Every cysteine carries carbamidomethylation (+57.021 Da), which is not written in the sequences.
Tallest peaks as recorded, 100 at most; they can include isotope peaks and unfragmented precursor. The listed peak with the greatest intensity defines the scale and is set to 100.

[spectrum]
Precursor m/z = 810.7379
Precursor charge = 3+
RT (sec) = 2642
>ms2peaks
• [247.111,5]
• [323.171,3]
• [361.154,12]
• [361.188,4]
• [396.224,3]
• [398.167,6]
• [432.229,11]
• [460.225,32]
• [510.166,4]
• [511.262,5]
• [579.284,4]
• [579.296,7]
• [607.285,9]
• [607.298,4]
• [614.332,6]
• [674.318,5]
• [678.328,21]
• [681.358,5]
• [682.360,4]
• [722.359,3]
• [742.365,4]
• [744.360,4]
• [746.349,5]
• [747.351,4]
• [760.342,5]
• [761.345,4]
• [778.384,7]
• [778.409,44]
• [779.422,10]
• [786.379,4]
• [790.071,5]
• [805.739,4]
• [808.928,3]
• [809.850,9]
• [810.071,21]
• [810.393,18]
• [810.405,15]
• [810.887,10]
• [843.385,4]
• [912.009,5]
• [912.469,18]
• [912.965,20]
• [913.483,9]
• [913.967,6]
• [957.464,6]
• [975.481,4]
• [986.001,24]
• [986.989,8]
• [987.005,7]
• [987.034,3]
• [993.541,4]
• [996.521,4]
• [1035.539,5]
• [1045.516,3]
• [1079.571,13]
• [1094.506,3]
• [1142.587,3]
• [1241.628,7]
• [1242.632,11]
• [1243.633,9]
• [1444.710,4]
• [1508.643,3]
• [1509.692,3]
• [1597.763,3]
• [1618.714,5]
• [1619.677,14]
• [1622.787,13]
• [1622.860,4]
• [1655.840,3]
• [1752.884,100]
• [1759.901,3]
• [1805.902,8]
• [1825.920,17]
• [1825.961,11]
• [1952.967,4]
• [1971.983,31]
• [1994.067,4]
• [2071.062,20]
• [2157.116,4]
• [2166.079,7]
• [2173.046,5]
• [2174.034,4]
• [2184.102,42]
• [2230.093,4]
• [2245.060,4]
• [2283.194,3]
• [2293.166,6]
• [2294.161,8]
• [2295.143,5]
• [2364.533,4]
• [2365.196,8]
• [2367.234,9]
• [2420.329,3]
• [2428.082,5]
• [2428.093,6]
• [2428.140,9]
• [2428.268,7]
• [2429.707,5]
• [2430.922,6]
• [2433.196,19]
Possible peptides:
1. M(ox)VNVFAPGQDIYSTIPKNEYK, 0.99
PTMs: oxidation on M1 | Chemical formula: C110H168N26O34S | Calculated monoisotopic mass: 2429.1937 Da | Intensity explained: 47% | Bond coverage: 11 of 20 | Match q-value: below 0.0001 | Precursor neutral mass: 2429.192 Da
Fragment ions: 681.36 y5; 778.41 y6; 1079.57 y9; 1242.63 y10; 1655.84 y14; 1752.88 y15; 912.47 y16++; 986.00 y17++; 1035.54 y18++; 2184.10 y19; 2283.19 y20; 247.11 b2; 361.15 b3; 460.23 b4; 607.29 b5; 678.33 b6; 1805.90 y16-H2O; 1952.97 y17-H2O; 2166.08 y19-H2O; 396.22 b4-CH4SO; 614.33 b6-CH4SO; 432.23 a4; 579.30 a5; 361.19 internal NVF; 398.17 internal PGQD; 674.32 internal PGQDIY; 682.36 y5 isotope; 912.97 y16++ isotope; 1243.63 y10 isotope

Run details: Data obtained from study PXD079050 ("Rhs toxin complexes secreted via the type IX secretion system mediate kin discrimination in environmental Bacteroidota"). Organism(s): Chryseobacterium nematophagum. Sample details: material: culture supernatant (secreted proteins); time: overnight culture; extract: TCA precipitation. Protease: trypsin. Instrument used: timsTOF HT.